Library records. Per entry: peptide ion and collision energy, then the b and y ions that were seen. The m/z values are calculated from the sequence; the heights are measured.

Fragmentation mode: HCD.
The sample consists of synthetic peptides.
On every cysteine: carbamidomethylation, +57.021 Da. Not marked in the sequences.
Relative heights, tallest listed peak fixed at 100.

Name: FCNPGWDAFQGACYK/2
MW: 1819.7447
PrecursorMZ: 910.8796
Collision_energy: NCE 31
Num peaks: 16
147.113 5 y1
308.106 78 b2
310.176 12 y2
422.149 20 b3
470.207 30 y3
541.244 8 y4
598.265 50 y5
700.309 49 y12(2+)
726.324 29 y6
873.392 36 y7
944.429 48 y8
1059.456 54 y9
1245.536 28 y10
1302.557 31 y11
1399.610 100 y12
1513.653 8 y13

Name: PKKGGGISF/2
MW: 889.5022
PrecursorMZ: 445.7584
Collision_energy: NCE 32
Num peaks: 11
166.086 100 y1
226.155 15 b2
253.118 73 y2
319.703 2 b7(2+)
354.250 3 b3
363.219 6 b8(2+)
468.293 2 b5
525.314 12 b6
638.398 54 b7
665.362 4 y7
725.430 28 b8

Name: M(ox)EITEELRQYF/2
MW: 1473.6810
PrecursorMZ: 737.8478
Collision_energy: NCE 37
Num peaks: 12
166.086 25 y1
277.085 53 b2
329.150 3 y2
390.169 41 b3
613.309 20 y4
726.393 35 y5
855.436 26 y6
984.479 33 y7
1018.487 4 b8
1085.526 100 y8
1198.610 45 y9
1327.653 10 y10

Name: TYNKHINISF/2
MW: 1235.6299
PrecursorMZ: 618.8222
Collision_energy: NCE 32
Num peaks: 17
166.086 65 y1
253.118 68 y2
265.118 30 b2
379.203 7 b6(2+)
436.225 100 b7(2+)
480.245 5 y4
492.767 23 b8(2+)
507.256 5 b4
536.283 24 b9(2+)
644.315 17 b5
730.388 13 y6
757.399 36 b6
858.483 7 y7
871.442 41 b7
972.526 23 y8
984.526 20 b8
1071.558 9 b9

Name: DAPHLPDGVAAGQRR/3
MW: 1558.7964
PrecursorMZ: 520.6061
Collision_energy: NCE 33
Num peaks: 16
175.119 4 y1
187.071 3 b2
284.124 1 b3
329.691 1 y6(2+)
407.736 34 y8(2+)
421.183 10 b4
465.249 3 y9(2+)
513.776 100 y10(2+)
534.267 5 b5
570.318 60 y11(2+)
638.847 25 y12(2+)
658.374 1 y6
687.373 13 y13(2+)
803.368 1 b8
814.464 2 y8
1026.544 1 y10